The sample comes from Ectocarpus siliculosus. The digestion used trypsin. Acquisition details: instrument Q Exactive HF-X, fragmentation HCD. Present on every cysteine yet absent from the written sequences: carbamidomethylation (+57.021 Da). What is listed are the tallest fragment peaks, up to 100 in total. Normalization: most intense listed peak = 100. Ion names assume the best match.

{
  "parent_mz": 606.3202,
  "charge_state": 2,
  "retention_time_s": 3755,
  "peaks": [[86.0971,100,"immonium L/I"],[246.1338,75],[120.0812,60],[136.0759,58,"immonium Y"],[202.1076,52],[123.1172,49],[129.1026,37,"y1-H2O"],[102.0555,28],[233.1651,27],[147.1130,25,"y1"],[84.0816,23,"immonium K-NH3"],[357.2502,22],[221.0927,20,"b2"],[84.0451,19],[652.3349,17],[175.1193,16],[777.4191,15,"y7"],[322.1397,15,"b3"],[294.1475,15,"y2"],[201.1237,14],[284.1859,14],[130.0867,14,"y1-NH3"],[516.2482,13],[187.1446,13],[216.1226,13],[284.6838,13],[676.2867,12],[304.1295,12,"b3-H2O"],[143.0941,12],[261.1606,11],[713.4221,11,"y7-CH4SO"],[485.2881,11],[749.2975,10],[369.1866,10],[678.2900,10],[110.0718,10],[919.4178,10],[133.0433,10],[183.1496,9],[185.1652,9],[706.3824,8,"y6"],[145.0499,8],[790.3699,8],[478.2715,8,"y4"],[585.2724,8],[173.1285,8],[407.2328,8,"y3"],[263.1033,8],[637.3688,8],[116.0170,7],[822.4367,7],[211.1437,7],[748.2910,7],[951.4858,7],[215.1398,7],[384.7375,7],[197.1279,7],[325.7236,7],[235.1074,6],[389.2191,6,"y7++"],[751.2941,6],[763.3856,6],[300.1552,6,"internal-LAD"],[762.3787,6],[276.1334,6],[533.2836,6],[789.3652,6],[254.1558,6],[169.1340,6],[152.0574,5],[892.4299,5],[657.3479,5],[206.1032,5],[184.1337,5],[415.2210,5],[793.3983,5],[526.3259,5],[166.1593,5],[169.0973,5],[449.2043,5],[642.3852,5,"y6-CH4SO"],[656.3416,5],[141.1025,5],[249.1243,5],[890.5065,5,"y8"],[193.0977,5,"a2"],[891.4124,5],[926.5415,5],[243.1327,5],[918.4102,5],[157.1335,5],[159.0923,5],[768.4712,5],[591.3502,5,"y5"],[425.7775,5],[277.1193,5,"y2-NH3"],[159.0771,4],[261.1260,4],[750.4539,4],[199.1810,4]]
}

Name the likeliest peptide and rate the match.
{"YGTLADIALM(ox)K": "very strong"}

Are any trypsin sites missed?
It has none.

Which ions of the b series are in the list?
b2 and b3.

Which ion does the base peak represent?
The m/z 86.0971 peak is immonium L/I, meaning the immonium ion of leucine or isoleucine.